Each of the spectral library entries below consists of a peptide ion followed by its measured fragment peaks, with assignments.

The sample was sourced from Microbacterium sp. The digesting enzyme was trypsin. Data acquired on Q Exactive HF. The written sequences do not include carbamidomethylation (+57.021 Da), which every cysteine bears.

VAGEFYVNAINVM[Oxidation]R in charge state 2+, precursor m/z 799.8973
120.081 18 imm. F
129.102 100
136.076 16 imm. Y
143.118 39 a2
171.113 46 b2
175.119 49 y1
201.124 9
228.135 12 b3
242.149 11
258.108 10 internal AGE
304.166 9
357.175 9 b4
369.176 9
564.294 9
667.313 11 b6
730.373 10
769.430 11 y7-CH4SO
833.427 35 y7
868.494 16 y8-CH4SO
888.445 10
932.503 14 y8
1016.481 16
1017.482 35
1031.562 33 y9-CH4SO
1095.561 16 y9
1115.550 14
1178.645 14
1242.628 10 y10
1258.598 11
Reliability: very likely, 90%

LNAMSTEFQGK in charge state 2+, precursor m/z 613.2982
86.097 100 imm. L/I
101.072 9 imm. Q
104.053 4 imm. M
110.072 3
129.066 2
129.102 29 y1-H2O
130.087 5 y1-NH3
136.076 15
147.113 9 y1
158.093 4 internal NA-CO
175.091 2
175.119 5
183.113 20
186.088 10 internal NA
200.139 10 a2
204.135 15 y2
211.108 14 b2-NH3
213.315 3
215.139 19
226.118 3
228.134 63 b2
243.135 9
244.093 5
259.110 3
261.156 11
276.134 4 internal FQ
282.145 4 b3-NH3
299.172 37 b3
314.183 7 y3-H2O
315.168 9 y3-NH3
332.193 10 y3
337.186 22
479.262 17 y4
576.316 3
608.307 5 y5
709.350 13 y6
796.385 39 y7
927.423 20 y8
983.472 4
998.458 27 y9
1112.507 7 y10
Reliability: near certain, 99%

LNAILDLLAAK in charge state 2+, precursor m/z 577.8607
86.097 100 imm. L/I
120.082 7
129.102 5 y1-H2O
147.113 5 y1
183.113 21
185.129 5 internal AI
186.088 5 internal NA
200.140 5 a2
211.109 12 b2-NH3
218.152 4 y2
228.134 48 b2
254.150 4
289.187 12 y3
299.171 42 b3
342.202 7 internal ILD
367.236 24
402.272 6 y4
413.238 6 internal AILD
515.354 5 y5
526.325 5
630.384 13 y6
743.467 35 y7
856.554 14 y8
927.594 17 y9
1041.642 5 y10
Reliability: near certain, 99%

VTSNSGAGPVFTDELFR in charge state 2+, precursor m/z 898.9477
129.102 16
136.076 11
143.082 13
171.076 10
171.113 9
173.128 13 a2
175.119 38 y1
183.113 9 b2-H2O
201.088 14
201.124 10 b2
202.081 10 internal SN
234.145 11
240.133 11
242.113 27
270.149 10 b3-H2O
313.153 14
442.194 14
564.310 13 y4
780.385 9 y6
927.466 29 y7
1123.566 53 y9
1180.610 100 y10
1251.636 15 y11
1308.654 53 y12
1395.679 15 y13
1596.784 10 y15
Reliability: near certain, 99%

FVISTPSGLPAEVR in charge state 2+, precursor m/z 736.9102
110.072 2
120.081 32 imm. F
129.102 7
136.076 2
143.483 2
171.077 3
173.128 2 internal IS-CO
175.120 11 y1
183.114 2 internal IS-H2O
185.166 2 internal VI-CO
201.123 7 internal IS
213.116 3
213.158 2 internal VI
219.149 53 a2
247.144 69 b2
249.123 2
266.151 3
274.187 9 y2
284.160 8
318.145 6
327.207 2
355.197 2 internal PSGL
360.228 9 b3
417.212 6
429.250 3 b4-H2O
507.711 2
530.297 2 b5-H2O
554.296 2 y5-NH3
571.320 20 y5
576.430 2
741.426 6 y7
828.455 7 y8
908.477 2 y9-NH3
925.510 100 y9
982.528 2
1026.549 13 y10
1077.566 8
1113.589 35 y11
1226.675 15 y12
Reliability: near certain, 99%